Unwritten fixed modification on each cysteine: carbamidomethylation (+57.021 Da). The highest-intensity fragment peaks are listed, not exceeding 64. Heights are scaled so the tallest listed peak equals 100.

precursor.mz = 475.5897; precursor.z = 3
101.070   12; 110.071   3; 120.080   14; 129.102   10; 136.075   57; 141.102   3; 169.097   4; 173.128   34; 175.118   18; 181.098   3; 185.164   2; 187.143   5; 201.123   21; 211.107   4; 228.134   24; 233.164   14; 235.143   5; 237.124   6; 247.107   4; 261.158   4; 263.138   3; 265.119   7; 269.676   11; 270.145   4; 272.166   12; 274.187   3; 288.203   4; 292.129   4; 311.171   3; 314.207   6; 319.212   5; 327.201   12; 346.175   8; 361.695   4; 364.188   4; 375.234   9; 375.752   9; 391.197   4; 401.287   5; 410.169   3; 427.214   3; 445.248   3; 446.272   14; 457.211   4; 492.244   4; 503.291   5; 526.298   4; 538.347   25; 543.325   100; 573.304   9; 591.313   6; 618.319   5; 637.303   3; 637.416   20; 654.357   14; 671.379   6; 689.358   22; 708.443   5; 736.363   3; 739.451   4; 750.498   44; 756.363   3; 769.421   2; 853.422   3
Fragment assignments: y1 at 175.118, y2 at 274.187, y3 at 375.234, y4 at 446.272, y5 at 543.325, y5^2+ at 272.166, y6 at 671.379, b2 at 228.134, b3 at 327.201, b5 at 591.313, y5-NH3 at 526.298, y6-NH3 at 654.357, b2-NH3 at 211.107, b5-H2O at 573.304, b6-H2O at 736.363, int(PA-CO) at 141.102, int(PA) at 169.097, int(VY-CO) at 235.143, int(YT-CO) at 237.124, int(YT-H2O) at 247.107, int(VY) at 263.138, int(YT) at 265.119, int(PAT) at 270.145, int(YQ) at 292.129, int(VYT-H2O) at 346.175, int(VYT) at 364.188, int(QVY) at 391.197, int(QVYT) at 492.244, Imm-Q at 101.070, Imm-Y at 136.075
Matches:
* VQVYTYQPATVR 0.99
Calculated monoisotopic mass: 1423.7460 Da
Error: +0.9 ppm
Intensity explained: 54%
Bond coverage: 9 of 11
Protein match: RRM domain-containing protein (TGME49_230160, S8GKG7)
Location: 47-58
Protein's organism: Toxoplasma gondii
Observed mass: 1423.747 Da
Likely also present: TVLVHLLR, charge 2, m/z 475.81; its peaks: b2 at 201.123, y2 at 288.203, b3 at 314.207, y3 at 401.287, y4 at 538.347, y5 at 637.416, y6 at 750.498

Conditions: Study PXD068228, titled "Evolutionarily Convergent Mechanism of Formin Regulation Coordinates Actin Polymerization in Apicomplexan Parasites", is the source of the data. Organism(s): Toxoplasma gondii ME49. Experimental condition: strain: ME49; extract: in-gel tryptic digest. Protease: trypsin. The experiment used Orbitrap Eclipse as its mass spectrometer.